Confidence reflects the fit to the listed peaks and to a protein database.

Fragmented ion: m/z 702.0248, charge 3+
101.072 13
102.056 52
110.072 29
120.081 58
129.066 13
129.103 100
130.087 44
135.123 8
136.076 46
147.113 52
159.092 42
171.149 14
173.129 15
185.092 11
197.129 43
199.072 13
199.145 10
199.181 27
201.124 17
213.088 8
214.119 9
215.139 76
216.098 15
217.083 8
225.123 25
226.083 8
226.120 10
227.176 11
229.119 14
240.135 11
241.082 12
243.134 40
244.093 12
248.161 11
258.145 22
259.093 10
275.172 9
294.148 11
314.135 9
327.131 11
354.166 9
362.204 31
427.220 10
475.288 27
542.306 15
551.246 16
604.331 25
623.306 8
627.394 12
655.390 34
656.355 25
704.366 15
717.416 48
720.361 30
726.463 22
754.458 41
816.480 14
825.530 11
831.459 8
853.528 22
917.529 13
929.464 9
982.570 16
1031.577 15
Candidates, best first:
- GRSQLIVVEEGSEPSELM(+15.99)K, probability 99%
Elemental formula: C88H150N24O33S
Theoretical neutral mass: 2103.0518 Da
Precursor mass error: +0.4 ppm
Cleavages seen: 9 of 18
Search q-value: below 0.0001
Source protein: Scinderin (Scin, Q60604)
Neutral mass: 2103.053 Da
Order not fixed by the main ion series: G1-L5, E10-E13, S15-L17
Assigned peaks:
101.072 → Q immonium
102.056 → E immonium
129.103 → y1-18
130.087 → y1-17
147.113 → y1
294.148 → y2
542.306 → b5
623.306 → y5
627.394 → a6
655.390 → b6
720.361 → y6
726.463 → a7
754.458 → b7
825.530 → a8
853.528 → b8
929.464 → y9-64
982.570 → b9
Probably co-isolated: ELENTVLELSQK, 2+, precursor 701.88. Ions: b2 243.134, y2 275.172, y3 362.204, y4 475.288, y5 604.331, y6 717.416, y7 816.480, y8 917.529, y9 1031.577

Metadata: In terms of species, the sample is from Mus musculus. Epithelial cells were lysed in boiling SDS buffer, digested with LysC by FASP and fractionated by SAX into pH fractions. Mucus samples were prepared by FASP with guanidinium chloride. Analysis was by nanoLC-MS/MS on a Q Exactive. The sample: fraction: SAX fraction pH 3. The peptide ions were fragmented by HCD.